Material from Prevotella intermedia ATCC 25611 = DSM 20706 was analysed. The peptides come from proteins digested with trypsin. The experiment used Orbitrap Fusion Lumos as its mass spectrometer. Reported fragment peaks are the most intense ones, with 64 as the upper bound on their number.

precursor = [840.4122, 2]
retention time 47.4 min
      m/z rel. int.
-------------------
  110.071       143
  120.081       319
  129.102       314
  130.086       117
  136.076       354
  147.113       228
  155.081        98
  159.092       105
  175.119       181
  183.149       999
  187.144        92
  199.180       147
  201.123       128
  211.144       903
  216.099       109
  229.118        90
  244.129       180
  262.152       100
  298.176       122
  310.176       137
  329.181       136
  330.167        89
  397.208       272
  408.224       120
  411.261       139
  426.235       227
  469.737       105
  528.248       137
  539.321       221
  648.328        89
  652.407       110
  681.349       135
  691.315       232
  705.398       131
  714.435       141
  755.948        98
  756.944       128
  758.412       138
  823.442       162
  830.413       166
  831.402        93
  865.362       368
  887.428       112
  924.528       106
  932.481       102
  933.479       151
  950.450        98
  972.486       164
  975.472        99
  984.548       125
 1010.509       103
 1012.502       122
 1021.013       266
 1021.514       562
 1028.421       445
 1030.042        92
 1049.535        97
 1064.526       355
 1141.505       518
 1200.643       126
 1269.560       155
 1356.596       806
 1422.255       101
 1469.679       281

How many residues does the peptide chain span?
The peptide has 13 residues.

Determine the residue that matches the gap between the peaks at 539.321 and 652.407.
The separation is 113.086, consistent with leucine or isoleucine (L/I) at residue mass 113.084.

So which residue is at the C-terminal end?
Lysine (K).

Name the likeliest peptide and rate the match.
LPISQLYC[+71.0371]YMSYK
Assignment confidence: good, 90%

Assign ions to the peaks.
* 147.113 = y1
* 310.176 = y2
* 397.208 = y3
* 528.248 = y4
* 691.315 = y5
* 865.362 = y6
* 1028.421 = y7
* 1141.505 = y8
* 1269.560 = y9
* 1356.596 = y10
* 1469.679 = y11
* 211.144 = b2
* 411.261 = b4
* 539.321 = b5
* 652.407 = b6
* 129.102 = y1-H2O
* 130.086 = y1-NH3
* 972.486 = b8-NH3
* 183.149 = a2
* 831.402 = precursor-H2O^2+
* 201.123 = int(IS)
* 216.099 = int(SQ)
* 298.176 = int(PIS)
* 329.181 = int(ISQ)
* 426.235 = int(PISQ)
* 136.076 = immonium Y

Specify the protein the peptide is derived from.
Peptidase S41 (CTM62_12030, A0A2D3LA57), residues 437 to 449; the same sequence is also encoded elsewhere (other genes: 5).

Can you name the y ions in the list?
y1, y2, y3, y4, y5, y6, y7, y8, y9, y10 and y11.

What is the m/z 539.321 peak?
The signal at m/z 539.321 is annotated b5: the first 5 residues (LPISQ), charge 1+.